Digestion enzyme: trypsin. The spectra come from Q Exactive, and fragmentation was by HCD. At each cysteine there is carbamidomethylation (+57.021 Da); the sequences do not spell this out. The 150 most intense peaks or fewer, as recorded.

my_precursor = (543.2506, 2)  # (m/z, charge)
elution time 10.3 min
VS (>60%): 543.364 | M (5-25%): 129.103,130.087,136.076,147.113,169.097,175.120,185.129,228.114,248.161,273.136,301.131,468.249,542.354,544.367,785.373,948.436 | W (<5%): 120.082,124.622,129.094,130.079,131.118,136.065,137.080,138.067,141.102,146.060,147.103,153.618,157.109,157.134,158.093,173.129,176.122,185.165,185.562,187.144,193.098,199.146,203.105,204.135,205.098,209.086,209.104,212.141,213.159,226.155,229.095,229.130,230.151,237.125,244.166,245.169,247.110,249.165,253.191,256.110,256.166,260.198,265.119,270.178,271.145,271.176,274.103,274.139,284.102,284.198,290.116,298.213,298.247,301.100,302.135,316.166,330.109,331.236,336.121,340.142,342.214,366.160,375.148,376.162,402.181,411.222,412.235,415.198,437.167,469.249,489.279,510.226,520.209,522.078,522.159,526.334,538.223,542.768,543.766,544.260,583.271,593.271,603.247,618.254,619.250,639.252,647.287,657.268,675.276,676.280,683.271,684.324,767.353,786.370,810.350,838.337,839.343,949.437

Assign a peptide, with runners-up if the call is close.
  HYTTDGYTK, 99%

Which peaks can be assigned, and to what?
y1-H2O at 129.103; y1-NH3 at 130.087; immonium Y at 136.076; immonium Y M+1 at 137.080; y1 at 147.113; int(TT) at 203.105; y2-H2O at 230.151; int(YT-CO) at 237.125; int(YT-H2O) at 247.110; y2 at 248.161; y2 M+1 at 249.165; int(YT) at 265.119; a2 at 273.136; int(TDG) at 274.103; a2 M+1 at 274.139; b2 at 301.131; b2 M+1 at 302.135; int(DGY) at 336.121; b3 at 402.181; y3 at 411.222; int(TDGY) at 437.167; y4 at 468.249; y4 M+1 at 469.249; y5 at 583.271; b5 at 618.254; b6-H2O at 657.268; b6 at 675.276; b6 M+1 at 676.280; y6 at 684.324; y7-H2O at 767.353; y7 at 785.373; y7 M+1 at 786.370; a7 at 810.350; b7 at 838.337; b7 M+1 at 839.343; y8 at 948.436; y8 M+1 at 949.437

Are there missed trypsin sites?
Zero missed sites.